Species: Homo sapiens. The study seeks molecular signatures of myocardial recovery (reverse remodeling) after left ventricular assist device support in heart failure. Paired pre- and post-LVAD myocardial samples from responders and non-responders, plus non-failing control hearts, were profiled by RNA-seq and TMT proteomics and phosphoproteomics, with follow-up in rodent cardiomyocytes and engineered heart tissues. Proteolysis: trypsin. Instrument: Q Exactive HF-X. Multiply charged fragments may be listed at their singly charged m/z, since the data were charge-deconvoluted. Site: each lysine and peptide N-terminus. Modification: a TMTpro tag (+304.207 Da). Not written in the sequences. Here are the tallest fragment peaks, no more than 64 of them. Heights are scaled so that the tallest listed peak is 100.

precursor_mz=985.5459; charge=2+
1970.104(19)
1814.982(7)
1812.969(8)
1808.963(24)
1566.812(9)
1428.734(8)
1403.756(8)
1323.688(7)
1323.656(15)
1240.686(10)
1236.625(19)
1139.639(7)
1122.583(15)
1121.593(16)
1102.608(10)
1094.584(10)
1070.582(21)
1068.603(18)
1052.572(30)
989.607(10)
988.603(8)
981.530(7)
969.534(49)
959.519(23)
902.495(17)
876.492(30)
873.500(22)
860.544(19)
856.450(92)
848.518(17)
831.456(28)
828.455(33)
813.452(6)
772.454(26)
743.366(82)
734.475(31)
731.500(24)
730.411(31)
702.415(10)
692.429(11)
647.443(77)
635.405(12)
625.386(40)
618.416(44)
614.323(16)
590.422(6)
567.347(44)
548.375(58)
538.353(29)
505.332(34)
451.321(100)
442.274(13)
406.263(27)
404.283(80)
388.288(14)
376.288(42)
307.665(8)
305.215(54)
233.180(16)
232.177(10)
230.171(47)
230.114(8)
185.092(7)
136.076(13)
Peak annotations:
| m/z | ion |
|---|---|
| 451.321 | y1 |
| 404.283 | b1 |
| 647.443 | y3 |
| 305.215 | intact tag |
| 567.347 | b2 |
| 376.288 | a1 |
| 730.411 | b3 |
| 734.475 | y4 |
| 831.456 | b4 |
| 959.519 | b6 |
| 1970.104 | precursor |
| 1236.625 | b8 |
| 1068.603 | y7 |
| 848.518 | y5 |
| 902.495 | b5 |
| 1122.583 | b7 |
| 1323.656 | b9 |
| 136.076 | immonium Y |
| 1240.686 | y9 |
| 1094.584 | a7 |
| 702.415 | a3 |
| 1566.812 | y11 |
| 230.114 | int(TAG) |
| 1403.756 | y10 |
| 1139.639 | y8 |
| 813.452 | b4-H2O |
Best hit: VYYTAGYNSPVK
Estimated confidence: near certain, 99%
Modifications: only the fixed ones; Elemental formula: C80[13C]14H142N16[15N]4O25; Theoretical neutral mass: 1969.0806 Da; Precursor error: -1.7 ppm; Protein match: Heme-binding protein 2 (HEBP2, Q9Y5Z4); Species: Homo sapiens; Order not fixed by the main ion series: P10-V11